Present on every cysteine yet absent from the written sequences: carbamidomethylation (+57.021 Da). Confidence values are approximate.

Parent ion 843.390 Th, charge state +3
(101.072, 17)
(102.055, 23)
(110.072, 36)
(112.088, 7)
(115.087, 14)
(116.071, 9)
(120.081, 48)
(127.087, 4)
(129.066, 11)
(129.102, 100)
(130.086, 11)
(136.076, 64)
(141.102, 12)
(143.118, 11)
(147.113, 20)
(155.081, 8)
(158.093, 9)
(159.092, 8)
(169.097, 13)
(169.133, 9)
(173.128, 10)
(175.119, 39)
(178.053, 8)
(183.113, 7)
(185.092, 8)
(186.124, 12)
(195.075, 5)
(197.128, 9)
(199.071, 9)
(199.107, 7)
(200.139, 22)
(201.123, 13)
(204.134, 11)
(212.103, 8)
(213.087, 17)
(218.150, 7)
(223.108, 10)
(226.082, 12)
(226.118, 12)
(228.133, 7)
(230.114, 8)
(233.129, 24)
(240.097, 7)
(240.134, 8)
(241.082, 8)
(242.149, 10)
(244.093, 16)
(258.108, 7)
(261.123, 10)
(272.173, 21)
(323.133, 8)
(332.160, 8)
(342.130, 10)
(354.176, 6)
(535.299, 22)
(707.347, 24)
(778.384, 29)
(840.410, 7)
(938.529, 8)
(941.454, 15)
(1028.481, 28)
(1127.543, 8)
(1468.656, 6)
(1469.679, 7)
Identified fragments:
- y1, 175.119
- y4, 535.299
- y6, 707.347
- y6^2, 354.176
- y7, 778.384
- y8, 941.454
- y9, 1028.481
- y10, 1127.543
- b2, 244.093
- y1-NH3, 158.093
- b2-H2O, 226.082
- b3-H2O, 323.133
- a1, 102.055
- internal PYA, 332.160
- internal PDE, 342.130
- imm(R-NH3), 112.088
- imm(F), 120.081
- imm(Y), 136.076
Assignment: ENPYANAGKNPDEVSYAGDNFVR isolated at M+1, 0.90
Modified residues: none
Molecular formula: C109H159N31O39
Source protein: Pre-mRNA-splicing factor SLU7 (SLU7, O95391)
Residues: 294-316
Taxon: Homo sapiens
Precursor neutral mass: 2527.148 Da (M+1 peak)

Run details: Source organism: Homo sapiens. Sample conditions: material: peripheral blood mononuclear cells; treatment: untreated control; extract: nuclear proteins; method: Q Exactive LC-MS/MS. Peptides were generated by digestion with trypsin. The spectra were recorded with HCD fragmentation.